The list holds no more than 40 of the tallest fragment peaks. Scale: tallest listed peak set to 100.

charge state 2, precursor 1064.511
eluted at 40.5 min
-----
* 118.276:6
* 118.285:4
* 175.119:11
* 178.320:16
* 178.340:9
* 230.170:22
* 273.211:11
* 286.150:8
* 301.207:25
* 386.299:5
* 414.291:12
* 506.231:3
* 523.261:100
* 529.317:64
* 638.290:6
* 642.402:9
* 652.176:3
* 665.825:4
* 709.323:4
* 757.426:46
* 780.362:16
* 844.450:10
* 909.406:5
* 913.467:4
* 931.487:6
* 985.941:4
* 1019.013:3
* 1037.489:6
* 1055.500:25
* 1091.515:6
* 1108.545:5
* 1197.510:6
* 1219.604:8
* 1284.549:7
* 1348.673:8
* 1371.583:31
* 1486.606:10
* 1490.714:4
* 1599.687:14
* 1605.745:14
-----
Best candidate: ALDLDSSC[+57.0215]K[+229.1629]EAADGYQR (prob. 0.90)
PTMs: carbamidomethylation on C8 and a TMT 6/10/11-plex tag on K9
Elemental formula: C85[13C]4H143N24[15N]O33S
Theoretical neutral mass: 2127.0105 Da
Matched intensity: 43%
Bonds covered: 6 of 16
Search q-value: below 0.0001
From protein: Stress-induced-phosphoprotein 1 (STIP1, P31948)
Order not shown by the fragments: A1-K9, G14-Q16
Marked peaks:
175.12: y1
523.26: y4
638.29: y5
709.32: y6
780.36: y7
909.41: y8
1219.60: b9
1348.67: b10
1490.71: b12
1605.75: b13
286.15: y2-NH3
506.23: y4-NH3
665.83: b10-H2O++
1055.50: prec-H2O++
230.17: tag ion

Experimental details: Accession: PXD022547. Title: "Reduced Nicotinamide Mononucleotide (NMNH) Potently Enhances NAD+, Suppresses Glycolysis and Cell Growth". The sample is from Homo sapiens. Sample conditions: material: cultured cells. Digestion was done with trypsin. The mass spectrometer used was Orbitrap Fusion Lumos, with HCD as the fragmentation method.